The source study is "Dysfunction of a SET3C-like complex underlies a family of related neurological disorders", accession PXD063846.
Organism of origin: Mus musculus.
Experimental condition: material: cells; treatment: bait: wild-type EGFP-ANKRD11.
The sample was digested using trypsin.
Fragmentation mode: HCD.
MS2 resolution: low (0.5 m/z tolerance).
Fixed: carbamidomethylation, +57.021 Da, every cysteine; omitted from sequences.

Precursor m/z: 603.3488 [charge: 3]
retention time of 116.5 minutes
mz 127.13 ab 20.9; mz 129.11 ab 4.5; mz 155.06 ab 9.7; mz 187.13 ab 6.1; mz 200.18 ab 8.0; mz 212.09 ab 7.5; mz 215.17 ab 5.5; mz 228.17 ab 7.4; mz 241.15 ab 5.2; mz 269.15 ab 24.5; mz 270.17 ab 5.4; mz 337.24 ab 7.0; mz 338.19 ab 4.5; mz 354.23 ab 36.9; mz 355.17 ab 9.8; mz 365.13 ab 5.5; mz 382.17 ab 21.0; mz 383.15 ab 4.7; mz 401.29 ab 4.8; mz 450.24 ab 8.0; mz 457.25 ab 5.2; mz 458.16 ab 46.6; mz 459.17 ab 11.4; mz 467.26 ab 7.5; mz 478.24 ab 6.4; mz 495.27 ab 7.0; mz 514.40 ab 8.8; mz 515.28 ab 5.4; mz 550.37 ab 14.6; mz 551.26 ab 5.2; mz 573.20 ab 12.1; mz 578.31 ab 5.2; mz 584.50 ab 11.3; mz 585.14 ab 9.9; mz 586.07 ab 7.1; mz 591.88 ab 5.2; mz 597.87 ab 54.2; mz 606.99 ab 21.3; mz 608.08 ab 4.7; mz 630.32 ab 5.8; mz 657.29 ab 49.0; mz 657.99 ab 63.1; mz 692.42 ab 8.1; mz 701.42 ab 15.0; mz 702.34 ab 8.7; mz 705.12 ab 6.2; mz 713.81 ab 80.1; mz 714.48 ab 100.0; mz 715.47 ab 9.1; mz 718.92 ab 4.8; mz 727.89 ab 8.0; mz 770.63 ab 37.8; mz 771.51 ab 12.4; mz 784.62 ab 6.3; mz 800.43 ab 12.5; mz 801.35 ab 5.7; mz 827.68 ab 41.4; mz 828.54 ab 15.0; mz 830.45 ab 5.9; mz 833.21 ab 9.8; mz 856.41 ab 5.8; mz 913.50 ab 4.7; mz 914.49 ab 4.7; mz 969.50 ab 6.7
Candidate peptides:
1. GPNIITLADIVKDPVSR - 0.99
Modified residues: none
Calculated monoisotopic mass: 1807.0203 Da
Share of listed intensity explained: 55%
Bonds covered: 12 of 16
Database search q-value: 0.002
Source protein: Casein kinase II subunit alpha (Csnk2a1, Q60737)
Location: 91-107
Cleavage: one end was not made by the enzyme
Order not fixed by the main ion series: A8-D9, P14-R17
Ion assignments:
mz 127.13 ab 20.9 id a2; mz 129.11 ab 4.5 id unknown; mz 155.06 ab 9.7 id b2; mz 187.13 ab 6.1 id unknown; mz 200.18 ab 8.0 id unknown; mz 212.09 ab 7.5 id unknown; mz 215.17 ab 5.5 id unknown; mz 228.17 ab 7.4 id unknown; mz 241.15 ab 5.2 id a3; mz 269.15 ab 24.5 id b3; mz 270.17 ab 5.4 id unknown; mz 337.24 ab 7.0 id unknown; mz 338.19 ab 4.5 id unknown; mz 354.23 ab 36.9 id a4; mz 355.17 ab 9.8 id unknown; mz 365.13 ab 5.5 id b4-NH3; mz 382.17 ab 21.0 id b4; mz 383.15 ab 4.7 id b4 isotope; mz 401.29 ab 4.8 id unknown; mz 450.24 ab 8.0 id unknown; mz 457.25 ab 5.2 id y8++; mz 458.16 ab 46.6 id y4; mz 459.17 ab 11.4 id y4 isotope; mz 467.26 ab 7.5 id a5; mz 478.24 ab 6.4 id b5-NH3; mz 495.27 ab 7.0 id b5; mz 514.40 ab 8.8 id unknown; mz 515.28 ab 5.4 id unknown; mz 550.37 ab 14.6 id y10++; mz 551.26 ab 5.2 id unknown; mz 573.20 ab 12.1 id y5; mz 578.31 ab 5.2 id b6-H2O; mz 584.50 ab 11.3 id y16+++; mz 585.14 ab 9.9 id unknown; mz 586.07 ab 7.1 id unknown; mz 591.88 ab 5.2 id unknown; mz 597.87 ab 54.2 id unknown; mz 606.99 ab 21.3 id y11++; mz 608.08 ab 4.7 id unknown; mz 630.32 ab 5.8 id unknown; mz 657.29 ab 49.0 id y12++; mz 657.99 ab 63.1 id unknown; mz 692.42 ab 8.1 id b7-NH3; mz 701.42 ab 15.0 id y6; mz 702.34 ab 8.7 id y6 isotope; mz 705.12 ab 6.2 id unknown; mz 713.81 ab 80.1 id y13++; mz 714.48 ab 100.0 id unknown; mz 715.47 ab 9.1 id unknown; mz 718.92 ab 4.8 id unknown; mz 727.89 ab 8.0 id unknown; mz 770.63 ab 37.8 id y14++; mz 771.51 ab 12.4 id unknown; mz 784.62 ab 6.3 id unknown; mz 800.43 ab 12.5 id y7; mz 801.35 ab 5.7 id y7 isotope; mz 827.68 ab 41.4 id y15++; mz 828.54 ab 15.0 id unknown; mz 830.45 ab 5.9 id unknown; mz 833.21 ab 9.8 id unknown; mz 856.41 ab 5.8 id unknown; mz 913.50 ab 4.7 id y8; mz 914.49 ab 4.7 id unknown; mz 969.50 ab 6.7 id unknown